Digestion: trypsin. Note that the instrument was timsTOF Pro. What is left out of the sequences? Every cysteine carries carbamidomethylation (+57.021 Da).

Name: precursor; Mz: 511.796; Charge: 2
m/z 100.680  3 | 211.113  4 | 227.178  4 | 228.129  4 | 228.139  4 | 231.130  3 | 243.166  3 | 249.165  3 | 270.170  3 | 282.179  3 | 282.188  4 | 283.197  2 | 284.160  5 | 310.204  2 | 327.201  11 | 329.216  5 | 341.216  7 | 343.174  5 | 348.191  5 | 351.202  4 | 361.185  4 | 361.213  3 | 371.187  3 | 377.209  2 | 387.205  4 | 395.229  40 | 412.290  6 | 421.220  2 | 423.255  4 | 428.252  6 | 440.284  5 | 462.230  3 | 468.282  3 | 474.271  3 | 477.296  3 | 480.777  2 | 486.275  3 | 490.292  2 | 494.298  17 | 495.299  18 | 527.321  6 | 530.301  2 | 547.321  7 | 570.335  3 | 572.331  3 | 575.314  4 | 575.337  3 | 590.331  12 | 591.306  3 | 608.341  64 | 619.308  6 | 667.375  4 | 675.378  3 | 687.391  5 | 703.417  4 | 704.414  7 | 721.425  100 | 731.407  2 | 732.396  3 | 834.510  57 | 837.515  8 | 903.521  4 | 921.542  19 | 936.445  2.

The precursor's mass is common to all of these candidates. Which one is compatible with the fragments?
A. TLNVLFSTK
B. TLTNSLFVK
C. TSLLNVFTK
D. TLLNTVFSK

Answer: C (TSLLNVFTK). Compare the matched b and y ions: 2 for A, 1 for B, 7 for C and 2 for D.

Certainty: 0.99
Annotated peaks:
y3	395.23
y4	494.30
y5	608.34
y6	721.43
y6++	361.21
y7	834.51
y8	921.54
y5-H2O	590.33
y6-H2O	703.42
b3-H2O	284.16
internal LL	227.18
internal LNV	327.20
internal LLN	341.22
internal VFT	348.19
internal NVF	361.19
internal SLLN	428.25
internal LLNV	440.28
internal LNVF	474.27